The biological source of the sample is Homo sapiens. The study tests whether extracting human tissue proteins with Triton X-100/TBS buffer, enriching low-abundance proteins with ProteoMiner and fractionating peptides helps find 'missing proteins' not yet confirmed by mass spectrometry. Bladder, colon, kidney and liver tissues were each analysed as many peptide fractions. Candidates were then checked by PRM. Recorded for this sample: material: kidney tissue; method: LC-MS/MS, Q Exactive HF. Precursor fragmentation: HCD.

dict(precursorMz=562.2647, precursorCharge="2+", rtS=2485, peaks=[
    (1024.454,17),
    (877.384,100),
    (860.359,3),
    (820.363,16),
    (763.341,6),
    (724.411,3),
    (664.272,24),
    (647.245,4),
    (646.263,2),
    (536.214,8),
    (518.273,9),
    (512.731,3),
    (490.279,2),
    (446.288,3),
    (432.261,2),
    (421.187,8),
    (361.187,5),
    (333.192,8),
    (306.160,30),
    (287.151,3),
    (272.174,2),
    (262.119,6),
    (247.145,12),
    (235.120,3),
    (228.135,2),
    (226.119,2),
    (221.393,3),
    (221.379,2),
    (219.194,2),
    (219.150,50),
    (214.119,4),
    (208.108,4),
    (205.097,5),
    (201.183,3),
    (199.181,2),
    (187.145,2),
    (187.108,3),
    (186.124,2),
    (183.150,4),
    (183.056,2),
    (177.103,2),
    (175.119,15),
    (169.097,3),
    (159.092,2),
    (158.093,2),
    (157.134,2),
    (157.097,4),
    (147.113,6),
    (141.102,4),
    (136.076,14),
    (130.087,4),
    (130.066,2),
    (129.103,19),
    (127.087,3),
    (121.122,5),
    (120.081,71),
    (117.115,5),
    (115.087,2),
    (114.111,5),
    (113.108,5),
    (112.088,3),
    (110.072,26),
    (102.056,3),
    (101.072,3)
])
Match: VFGGVQDDMR (99%)
Formula: C47H74N14O16S; Calculated monoisotopic mass: 1122.5128 Da; Precursor error: +1.8 ppm; Matched intensity: 74%; Organism: Homo sapiens; Residues the ladder does not order: none
Annotation:
175.119 y1
306.160 y2
421.187 y3
536.214 y4
664.272 y5
763.341 y6
820.363 y7
877.384 y8
1024.454 y9
512.731 y9++
247.145 b2
361.187 b4
158.093 y1-NH3
646.263 y5-H2O
647.245 y5-NH3
860.359 y8-NH3
219.150 a2
333.192 a4
129.103 int. GV-CO
157.097 int. GV
177.103 int. FG-CO
205.097 int. FG
214.119 int. GGV
228.135 int. VQ
262.119 int. FGG
101.072 imm. Q
112.088 imm. R-NH3
120.081 imm. F